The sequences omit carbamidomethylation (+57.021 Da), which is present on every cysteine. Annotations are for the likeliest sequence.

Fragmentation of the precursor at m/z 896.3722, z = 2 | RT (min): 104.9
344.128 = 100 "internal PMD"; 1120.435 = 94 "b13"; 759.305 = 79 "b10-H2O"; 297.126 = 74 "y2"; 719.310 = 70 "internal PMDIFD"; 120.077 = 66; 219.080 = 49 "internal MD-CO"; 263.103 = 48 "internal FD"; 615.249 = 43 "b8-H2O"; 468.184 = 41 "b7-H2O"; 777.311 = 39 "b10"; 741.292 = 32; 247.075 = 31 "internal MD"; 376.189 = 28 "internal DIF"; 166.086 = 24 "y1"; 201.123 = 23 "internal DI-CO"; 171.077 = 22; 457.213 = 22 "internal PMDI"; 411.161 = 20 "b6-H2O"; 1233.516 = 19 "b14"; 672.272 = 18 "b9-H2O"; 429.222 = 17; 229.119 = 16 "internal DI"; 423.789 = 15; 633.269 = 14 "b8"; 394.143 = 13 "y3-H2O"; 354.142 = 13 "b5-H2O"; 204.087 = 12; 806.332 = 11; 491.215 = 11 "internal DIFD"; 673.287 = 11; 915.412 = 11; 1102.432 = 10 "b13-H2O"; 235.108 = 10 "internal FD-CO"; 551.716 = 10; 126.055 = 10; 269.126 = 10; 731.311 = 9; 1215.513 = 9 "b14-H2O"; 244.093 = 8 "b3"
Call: EGGAGGGFGSPMDIFDMF
Match confidence: 90%
PTMs: none; Elemental formula: C79H110N18O26S2; Theoretical neutral mass: 1790.7280 Da; Error: +1.0 ppm; Share of listed intensity explained: 80%; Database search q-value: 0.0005; Measured neutral mass: 1790.730 Da; Order not shown by the fragments: E1-G3, A4-F8, G9-S10, P11-D13, F15-D16

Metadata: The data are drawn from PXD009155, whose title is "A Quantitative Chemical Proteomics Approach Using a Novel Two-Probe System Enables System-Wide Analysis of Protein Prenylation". The study's record names Homo sapiens and Mus musculus. Proteolysis was carried out with trypsin. The instrument in this experiment was Q Exactive.